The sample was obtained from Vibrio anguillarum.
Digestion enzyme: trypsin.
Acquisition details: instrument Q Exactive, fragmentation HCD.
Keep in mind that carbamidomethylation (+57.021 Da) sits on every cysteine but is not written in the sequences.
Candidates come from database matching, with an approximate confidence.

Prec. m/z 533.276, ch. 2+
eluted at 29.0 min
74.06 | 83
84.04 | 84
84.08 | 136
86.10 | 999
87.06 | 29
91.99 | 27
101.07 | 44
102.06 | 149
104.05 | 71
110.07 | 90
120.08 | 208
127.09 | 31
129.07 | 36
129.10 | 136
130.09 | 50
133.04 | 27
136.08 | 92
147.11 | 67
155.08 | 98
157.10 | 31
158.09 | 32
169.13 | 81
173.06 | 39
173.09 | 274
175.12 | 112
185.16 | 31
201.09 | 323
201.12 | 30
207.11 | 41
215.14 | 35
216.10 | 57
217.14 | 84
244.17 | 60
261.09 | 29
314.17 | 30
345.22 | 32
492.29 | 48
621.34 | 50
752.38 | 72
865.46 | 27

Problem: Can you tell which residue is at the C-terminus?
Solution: Arginine, i.e. R.

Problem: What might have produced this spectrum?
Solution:
1) AEIMEFGLR	99%

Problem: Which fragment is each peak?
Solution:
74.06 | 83 none
84.04 | 84 Imm-E-H2O
84.08 | 136 none
86.10 | 999 Imm-L/I
87.06 | 29 none
91.99 | 27 none
101.07 | 44 none
102.06 | 149 Imm-E
104.05 | 71 Imm-M
110.07 | 90 none
120.08 | 208 Imm-F
127.09 | 31 none
129.07 | 36 none
129.10 | 136 none
130.09 | 50 none
133.04 | 27 none
136.08 | 92 none
147.11 | 67 none
155.08 | 98 none
157.10 | 31 none
158.09 | 32 y1-NH3+
169.13 | 81 none
173.06 | 39 none
173.09 | 274 a2+
175.12 | 112 y1+
185.16 | 31 none
201.09 | 323 b2+
201.12 | 30 none
207.11 | 41 none
215.14 | 35 none
216.10 | 57 none
217.14 | 84 none
244.17 | 60 none
261.09 | 29 int. ME
314.17 | 30 b3+
345.22 | 32 y3+
492.29 | 48 y4+
621.34 | 50 y5+
752.38 | 72 y6+
865.46 | 27 y7+

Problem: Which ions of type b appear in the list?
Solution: b2 and b3.